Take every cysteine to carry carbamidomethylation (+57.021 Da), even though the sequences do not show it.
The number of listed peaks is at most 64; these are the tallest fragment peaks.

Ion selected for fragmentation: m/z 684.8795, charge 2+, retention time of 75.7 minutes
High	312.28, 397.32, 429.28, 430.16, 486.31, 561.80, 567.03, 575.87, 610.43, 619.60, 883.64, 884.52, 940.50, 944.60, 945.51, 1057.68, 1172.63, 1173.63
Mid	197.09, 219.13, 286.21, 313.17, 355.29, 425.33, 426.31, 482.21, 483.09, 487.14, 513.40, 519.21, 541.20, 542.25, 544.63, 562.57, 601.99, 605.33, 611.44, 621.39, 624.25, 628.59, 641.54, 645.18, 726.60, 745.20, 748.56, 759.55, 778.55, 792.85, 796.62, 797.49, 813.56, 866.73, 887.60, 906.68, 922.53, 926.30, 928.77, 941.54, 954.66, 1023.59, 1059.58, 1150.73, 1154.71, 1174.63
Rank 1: PVDLGKWSGPLSL
Probability: 99%
Mods: none | Calculated monoisotopic mass: 1367.7449 Da | Error: -0.3 ppm | Share of listed intensity explained: 66% | Bond coverage: 10 of 12 | Organism: Sus scrofa | Residues the ladder does not order: P1-V2, P10-L11
Identified fragments: y(2) 219.13 | y(4) 429.28 | y(5) 486.31 | y(7) 759.55 | y(8) 887.60 | y(9) 944.60 | y(10) 1057.68 | y(11) 1172.63 | b(2) 197.09 | b(3) 312.28 | b(4) 425.33 | b(5) 482.21 | b(6) 610.43 | b(7) 796.62 | b(8) 883.64 | b(9) 940.50 | b(11) 1150.73 | b(11)++ 575.87 | b(12)++ 619.60 | y(11)-H2O 1154.71 | b(7)-H2O 778.55 | b(9)-H2O 922.53 | a(4) 397.32 | b(4) isotope 426.31 | y(5) isotope 487.14 | b(6) isotope 611.44 | b(9) isotope 941.54 | y(9) isotope 945.51 | y(11) isotope 1173.63

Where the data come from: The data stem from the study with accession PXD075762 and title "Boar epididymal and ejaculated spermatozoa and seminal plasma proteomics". The sample was taken from Sus scrofa domesticus. SDS protein extraction, SDS-PAGE (4-20%) cut into 20 bands, in-gel digestion, C18 zip-tip cleanup; nanoLC (PepMap C18 50 cm, 90 min gradient) on LTQ Orbitrap Velos, positive DDA top-20 CID. Recorded for this sample: strain: Pietrain; material: epididymal spermatozoa; health: mature fertile; fraction: gel band 14; extract: SDS extraction, SDS-PAGE in-gel tryptic digest. Enzyme used for proteolysis: trypsin. Recorded with CID fragmentation (instrument: LTQ Orbitrap Velos). MS2 resolution: low (0.5 m/z tolerance).